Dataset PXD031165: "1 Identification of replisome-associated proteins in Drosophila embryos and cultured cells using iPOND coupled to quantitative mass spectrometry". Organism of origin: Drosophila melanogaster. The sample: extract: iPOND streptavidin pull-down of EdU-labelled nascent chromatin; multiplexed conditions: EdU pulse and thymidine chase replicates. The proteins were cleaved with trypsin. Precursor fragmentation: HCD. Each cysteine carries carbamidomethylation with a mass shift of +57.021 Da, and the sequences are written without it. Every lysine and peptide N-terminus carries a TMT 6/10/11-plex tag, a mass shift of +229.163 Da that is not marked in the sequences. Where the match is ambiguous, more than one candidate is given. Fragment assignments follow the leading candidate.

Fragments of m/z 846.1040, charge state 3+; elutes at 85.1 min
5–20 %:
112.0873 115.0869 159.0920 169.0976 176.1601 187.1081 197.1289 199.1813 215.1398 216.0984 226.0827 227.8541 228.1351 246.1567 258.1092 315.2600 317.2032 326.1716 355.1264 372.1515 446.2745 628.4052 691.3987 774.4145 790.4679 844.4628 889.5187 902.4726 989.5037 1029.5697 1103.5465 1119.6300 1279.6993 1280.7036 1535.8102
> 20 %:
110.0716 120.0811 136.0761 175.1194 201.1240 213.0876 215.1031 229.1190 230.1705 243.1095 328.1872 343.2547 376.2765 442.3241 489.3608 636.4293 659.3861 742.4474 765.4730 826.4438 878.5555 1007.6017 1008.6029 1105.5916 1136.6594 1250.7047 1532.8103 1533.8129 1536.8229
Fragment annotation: 175.1194 is y1 +R | 446.2745 is y4 +GTL | 659.3861 is y7 +GGV | 774.4145 is y8 +D | 902.4726 is y9 +Q | 989.5037 is y10 +S | 1103.5465 is y11 +N | 343.2547 is b1 +L | 442.3241 is b2 +V | 628.4052 is b3 +W | 742.4474 is b4 +N | 889.5187 is b5 +F | 1105.5916 is b7 +TD | 315.2600 is a1 | 112.0873 is Imm-R-NH3 | 120.0811 is Imm-F | 159.0920 is Imm-W | 230.1705 is tag ion
Plausible peptides:
1. LVWNFTDISQNSQDGGVGTLR 0.99
Modifications: only the fixed ones
Elemental formula: C108[13C]4H175N30[15N]O36
Precursor mass error: -0.7 ppm
Explained intensity: 34%
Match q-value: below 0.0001
Source protein: AT02057p (Sgip1, Q6AWD5)
Species: Drosophila melanogaster
Measured neutral mass: 2535.290 Da